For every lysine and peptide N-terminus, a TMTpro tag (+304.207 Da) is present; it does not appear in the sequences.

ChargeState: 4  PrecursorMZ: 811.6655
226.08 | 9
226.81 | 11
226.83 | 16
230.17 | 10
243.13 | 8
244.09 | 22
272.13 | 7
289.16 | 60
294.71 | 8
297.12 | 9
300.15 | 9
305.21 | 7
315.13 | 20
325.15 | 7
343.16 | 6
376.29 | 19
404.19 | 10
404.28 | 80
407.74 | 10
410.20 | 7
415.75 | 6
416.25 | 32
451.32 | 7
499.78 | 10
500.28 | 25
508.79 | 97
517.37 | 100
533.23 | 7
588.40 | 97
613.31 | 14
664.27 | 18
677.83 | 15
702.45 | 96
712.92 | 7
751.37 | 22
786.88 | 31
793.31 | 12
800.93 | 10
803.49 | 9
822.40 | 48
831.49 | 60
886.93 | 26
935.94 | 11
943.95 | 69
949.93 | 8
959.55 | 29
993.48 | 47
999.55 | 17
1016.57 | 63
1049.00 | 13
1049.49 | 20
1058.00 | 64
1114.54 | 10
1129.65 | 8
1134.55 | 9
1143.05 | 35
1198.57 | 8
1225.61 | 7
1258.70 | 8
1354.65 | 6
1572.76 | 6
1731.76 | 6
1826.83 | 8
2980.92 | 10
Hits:
- VIANEQGIEVNEAAFEKEMEDNR	high, 99%
PTMs: only the fixed ones
Theoretical neutral mass: 3242.6375 Da
Precursor error: -1.4 ppm
Bonds covered: 21 of 22
Source protein: Alanine--tRNA ligase (alaS, P61698)
Location: 418-440
Protein's organism: Bdellovibrio bacteriovorus
Observed mass: 3242.633 Da
Peaks accounted for: 289.16 = y2; 404.19 = y3; 533.23 = y4; 664.27 = y5; 793.31 = y6; 1225.61 = y7; 613.31 = y7²⁺; 1354.65 = y8; 677.83 = y8²⁺; 751.37 = y9²⁺; 1572.76 = y10; 786.88 = y10²⁺; 822.40 = y11²⁺; 886.93 = y12²⁺; 943.95 = y13²⁺; 993.48 = y14²⁺; 1058.00 = y15²⁺; 1114.54 = y16²⁺; 1143.05 = y17²⁺; 404.28 = b1; 517.37 = b2; 588.40 = b3; 702.45 = b4; 831.49 = b5; 959.55 = b6; 1016.57 = b7; 1129.65 = b8; 1258.70 = b9; 272.13 = y2-NH3; 1049.00 = y15-H2O²⁺; 1049.49 = y15-NH3²⁺; 1134.55 = y17-NH3²⁺; 1198.57 = y18-NH3²⁺; 376.29 = a1; 803.49 = a5; 226.08 = int. NE-H2O; 243.13 = int. IE; 244.09 = int. NE; 297.12 = int. ANE-H2O; 300.15 = int. GIE; 315.13 = int. ANE; 325.15 = int. EVN-H2O; 343.16 = int. EVN; 305.21 = intact tag

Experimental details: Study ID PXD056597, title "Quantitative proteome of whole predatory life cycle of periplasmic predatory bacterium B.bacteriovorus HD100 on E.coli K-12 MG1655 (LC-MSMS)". The sample comes from Bdellovibrio bacteriovorus HD100. The sample: strain: HD100 and K-12 MG1655; material: cell pellet; genotype: wild type; medium: Ca/HEPES buffer. Peptides were generated by digestion with trypsin. Instrument used: Orbitrap Fusion Lumos.